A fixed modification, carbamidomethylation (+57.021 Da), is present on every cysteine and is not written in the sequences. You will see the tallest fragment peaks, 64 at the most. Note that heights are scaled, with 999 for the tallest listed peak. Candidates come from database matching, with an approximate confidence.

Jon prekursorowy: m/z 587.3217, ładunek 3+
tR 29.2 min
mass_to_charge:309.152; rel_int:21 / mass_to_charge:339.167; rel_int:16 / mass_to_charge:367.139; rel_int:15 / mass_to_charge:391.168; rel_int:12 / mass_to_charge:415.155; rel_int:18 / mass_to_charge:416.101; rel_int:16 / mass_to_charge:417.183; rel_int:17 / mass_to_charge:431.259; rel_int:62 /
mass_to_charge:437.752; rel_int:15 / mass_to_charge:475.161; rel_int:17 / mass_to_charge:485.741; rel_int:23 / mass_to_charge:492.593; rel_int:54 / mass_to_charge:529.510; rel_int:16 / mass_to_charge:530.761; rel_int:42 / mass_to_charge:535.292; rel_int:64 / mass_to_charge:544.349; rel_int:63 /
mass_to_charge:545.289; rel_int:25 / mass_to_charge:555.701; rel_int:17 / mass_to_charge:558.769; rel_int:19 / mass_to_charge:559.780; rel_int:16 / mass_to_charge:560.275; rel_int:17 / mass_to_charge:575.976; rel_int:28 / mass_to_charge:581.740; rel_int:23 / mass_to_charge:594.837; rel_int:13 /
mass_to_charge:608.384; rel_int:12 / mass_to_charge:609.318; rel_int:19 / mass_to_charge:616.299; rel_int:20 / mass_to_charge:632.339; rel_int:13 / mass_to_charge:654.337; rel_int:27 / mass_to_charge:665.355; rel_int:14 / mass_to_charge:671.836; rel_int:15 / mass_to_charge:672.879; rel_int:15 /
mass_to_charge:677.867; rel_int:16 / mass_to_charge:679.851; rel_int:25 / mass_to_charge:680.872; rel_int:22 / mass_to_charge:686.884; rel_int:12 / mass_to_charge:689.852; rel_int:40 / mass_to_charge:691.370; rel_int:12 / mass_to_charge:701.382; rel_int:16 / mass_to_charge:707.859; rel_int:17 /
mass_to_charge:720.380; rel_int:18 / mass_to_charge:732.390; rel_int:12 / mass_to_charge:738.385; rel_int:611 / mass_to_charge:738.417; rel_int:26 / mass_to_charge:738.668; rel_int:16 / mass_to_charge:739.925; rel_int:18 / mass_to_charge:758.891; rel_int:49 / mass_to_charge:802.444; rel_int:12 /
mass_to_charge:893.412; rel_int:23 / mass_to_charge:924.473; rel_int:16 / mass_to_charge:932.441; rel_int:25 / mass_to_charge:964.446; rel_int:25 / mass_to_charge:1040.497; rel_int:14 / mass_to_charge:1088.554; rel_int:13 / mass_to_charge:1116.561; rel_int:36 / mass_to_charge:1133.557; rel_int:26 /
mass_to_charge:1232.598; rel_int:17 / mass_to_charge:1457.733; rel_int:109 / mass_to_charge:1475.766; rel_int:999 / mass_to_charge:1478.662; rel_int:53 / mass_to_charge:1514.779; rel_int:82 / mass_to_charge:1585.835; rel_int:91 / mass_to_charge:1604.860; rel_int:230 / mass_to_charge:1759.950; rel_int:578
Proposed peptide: GVKPAMDRDFVIANVK
Posterior probability: 0.99
Also possible: none close
Calculated monoisotopic mass: 1758.9451 Da
Error: -1.0 ppm
Intensity explained: 70%
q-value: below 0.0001
Source protein: Large ribosomal subunit protein bL25 (rplY, B8GZU9)
Protein positions: 168-183
Protein's organism: Caulobacter vibrioides
Measured neutral mass: 1758.943 Da
Cleavage: one end was not made by the enzyme
Peak annotations: 431.259 (y4); 485.741 (b9²⁺); 492.593 (y13³⁺); 535.292 (y14³⁺); 544.349 (y5); 654.337 (y11²⁺); 665.355 (b12²⁺); 689.852 (y12²⁺); 738.385 (y13²⁺); 802.444 (y14²⁺); 1457.733 (y13-H2O); 1475.766 (y13); 1514.779 (b14); 1585.835 (y14-H2O); 1759.950 (precursor)

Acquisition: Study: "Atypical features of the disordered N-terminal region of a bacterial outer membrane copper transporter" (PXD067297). The sample material stems from Caulobacter vibrioides NA1000. The peptides result from digestion with trypsin. The instrument used was timsTOF Pro.